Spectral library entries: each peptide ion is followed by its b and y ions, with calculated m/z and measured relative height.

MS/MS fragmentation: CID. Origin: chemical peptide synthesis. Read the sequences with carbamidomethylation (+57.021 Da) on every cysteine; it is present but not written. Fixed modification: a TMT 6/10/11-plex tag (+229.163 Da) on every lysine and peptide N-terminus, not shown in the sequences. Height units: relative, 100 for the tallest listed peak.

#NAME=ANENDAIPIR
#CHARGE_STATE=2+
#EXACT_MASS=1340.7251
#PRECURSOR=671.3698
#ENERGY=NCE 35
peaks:
(301.207,5) b1
(385.256,14) y3
(415.250,4) b2
(498.340,3) y4
(544.293,10) b3
(569.377,100) y5
(658.336,5) b4
(684.404,2) y6
(773.363,96) b5
(798.447,10) y7
(844.400,20) b6
(927.489,3) y8
(957.484,35) b7
(1041.532,7) y9
(1054.537,2) b8
(1167.621,9) b9

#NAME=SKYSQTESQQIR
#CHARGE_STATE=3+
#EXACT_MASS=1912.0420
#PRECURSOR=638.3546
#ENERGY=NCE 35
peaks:
(288.203,9) y2
(317.202,5) b1
(337.734,14) b2 2+
(380.701,3) y6 2+
(416.262,7) y3
(419.265,21) b3 2+
(431.225,3) y7 2+
(462.781,28) b4 2+
(495.254,2) y8 2+
(526.811,58) b5 2+
(538.770,6) y9 2+
(544.320,7) y4
(577.335,41) b6 2+
(620.302,48) y10 2+
(631.352,30) y5
(641.856,22) b7 2+
(674.460,5) b2
(685.372,32) b8 2+
(749.401,52) b9 2+
(760.395,19) y6
(798.931,16) y11 2+
(813.430,100) b10 2+
(837.523,4) b3
(861.442,48) y7
(869.972,44) b11 2+
(924.555,3) b4
(989.501,15) y8
(1052.614,3) b5
(1076.533,13) y9
(1239.596,8) y10
(1282.704,2) b7

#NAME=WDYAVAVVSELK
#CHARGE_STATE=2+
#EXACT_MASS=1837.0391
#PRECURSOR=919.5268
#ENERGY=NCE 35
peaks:
(376.276,25) y1
(416.250,5) b1
(487.808,5) y7 2+
(489.360,41) y2
(531.276,7) b2
(537.342,5) y8 2+
(572.861,9) y9 2+
(618.402,52) y3
(654.392,7) y10 2+
(694.340,7) b3
(705.434,70) y4
(711.906,14) y11 2+
(765.377,52) b4
(804.503,100) y5
(864.445,70) b5
(903.571,66) y6
(935.482,48) b6
(974.608,77) y7
(1034.551,66) b7
(1073.677,25) y8
(1133.619,45) b8
(1144.714,2) y9
(1220.651,11) b9
(1307.777,2) y10
(1349.694,14) b10
(1422.804,5) y11
(1462.778,11) b11

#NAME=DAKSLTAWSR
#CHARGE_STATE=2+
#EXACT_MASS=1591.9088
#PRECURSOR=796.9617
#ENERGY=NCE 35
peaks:
(345.197,4) b1
(448.230,1) y3
(519.267,2) y4
(537.832,4) b6 2+
(573.350,9) b7 2+
(620.315,3) y5
(624.867,100) y9 2+
(666.390,7) b8 2+
(709.906,10) b9 2+
(733.399,3) y6
(773.492,5) b3
(820.431,4) y7
(860.524,2) b4
(973.608,2) b5
(1074.656,3) b6
(1145.693,3) b7
(1177.689,2) y8
(1248.726,6) y9
(1331.772,1) b8
(1418.804,4) b9

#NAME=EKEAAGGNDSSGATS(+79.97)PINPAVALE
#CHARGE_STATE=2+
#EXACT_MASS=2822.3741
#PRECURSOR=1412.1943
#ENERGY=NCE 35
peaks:
(599.340,26) y6
(713.383,6) y7
(716.471,5) b2
(781.397,7) b12 2+
(816.915,9) b13 2+
(845.513,16) b3
(867.439,3) b14 2+
(916.550,15) b4
(923.520,18) y9
(950.938,3) b15 2+
(987.588,24) b5
(1044.609,8) b6
(1056.007,27) b17 2+
(1090.518,3) y10
(1101.630,3) b7
(1113.028,49) b18 2+
(1161.554,11) b19 2+
(1191.566,2) y11
(1197.073,59) b20 2+
(1215.673,23) b8
(1233.092,34) y23 2+
(1246.607,75) b21 2+
(1262.603,2) y12
(1282.126,37) b22 2+
(1319.624,6) y13
(1330.700,100) b9
(1338.668,51) b23 2+
(1417.732,6) b10
(1493.688,9) y15
(1504.764,12) b11
(1561.786,9) b12
(1632.823,34) b13
(1733.871,14) b14
(1836.801,4) y19
(1900.869,4) b15
(1907.838,2) y20

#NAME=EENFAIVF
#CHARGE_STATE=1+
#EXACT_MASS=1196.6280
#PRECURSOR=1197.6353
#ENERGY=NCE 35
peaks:
(488.255,4) b2
(602.298,7) b3
(749.367,18) b4
(820.404,53) b5
(933.488,93) b6
(1032.556,100) b7

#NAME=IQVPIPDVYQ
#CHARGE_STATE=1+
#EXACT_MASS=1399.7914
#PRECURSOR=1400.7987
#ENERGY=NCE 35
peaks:
(471.313,43) b2
(570.381,84) b3
(621.288,16) y5
(667.434,15) b4
(780.518,100) b5
(831.425,28) y7
(877.571,2) b6
(930.493,7) y8
(992.598,88) b7
(1058.552,5) y9
(1091.666,36) b8
(1254.729,43) b9